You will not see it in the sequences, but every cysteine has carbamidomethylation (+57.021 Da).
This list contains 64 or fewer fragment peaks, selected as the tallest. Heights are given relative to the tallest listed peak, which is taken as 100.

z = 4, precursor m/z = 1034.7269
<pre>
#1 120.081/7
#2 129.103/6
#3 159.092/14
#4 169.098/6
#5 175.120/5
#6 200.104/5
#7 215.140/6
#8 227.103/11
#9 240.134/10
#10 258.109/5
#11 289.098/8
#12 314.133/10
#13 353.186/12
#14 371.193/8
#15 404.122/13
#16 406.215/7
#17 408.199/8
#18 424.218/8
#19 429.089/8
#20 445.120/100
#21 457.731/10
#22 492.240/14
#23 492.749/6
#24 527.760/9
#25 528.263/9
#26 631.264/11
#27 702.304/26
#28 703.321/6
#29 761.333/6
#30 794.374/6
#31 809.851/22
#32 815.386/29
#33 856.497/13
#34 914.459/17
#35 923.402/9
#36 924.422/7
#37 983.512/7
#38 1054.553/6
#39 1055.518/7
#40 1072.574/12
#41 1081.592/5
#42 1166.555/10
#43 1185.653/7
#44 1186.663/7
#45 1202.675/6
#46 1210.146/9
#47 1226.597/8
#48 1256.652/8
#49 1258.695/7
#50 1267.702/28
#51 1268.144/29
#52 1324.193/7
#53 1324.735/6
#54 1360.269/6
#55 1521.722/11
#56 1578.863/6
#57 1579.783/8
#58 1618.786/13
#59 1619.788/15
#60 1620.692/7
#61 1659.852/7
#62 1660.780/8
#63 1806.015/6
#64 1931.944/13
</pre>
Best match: HCGYLALVSALACGADWVFLPESPPEEGWEEQMCVK
Match confidence: 90%
Mods: only the fixed ones | Elemental formula: C184H271N45O56S4 | Precursor error: +3.9 ppm | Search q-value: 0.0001 | Protein's organism: Homo sapiens | Residues whose order the peaks leave open: H1-L5, S9-A12, C13-S23, P25-W29, E31-M33, C34-K36
Fragment ions: 406.215 y3+; 794.374 y6+; 923.402 y7+; 761.333 y12++; 809.851 y13++; 631.264 b5+; 702.304 b6+; 815.386 b7+; 408.199 b7++; 914.459 b8+; 457.731 b8++; 1256.652 b12+; 129.103 y1-H2O+; 492.240 b9-H2O++; 527.760 b10-H2O++; 289.098 internal ACG; 314.133 internal PES; 404.122 internal CGAD; 120.081 imm F; 159.092 imm W; 492.749 b9-H2O++ isotope; 528.263 b10-H2O++ isotope

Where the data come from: Species of origin: Homo sapiens. Sample details: material: umbilical artery; treatment: decellularized (CHAPS then SDS detergent). For digestion, trypsin was used. The spectra come from LTQ, and fragmentation was by HCD.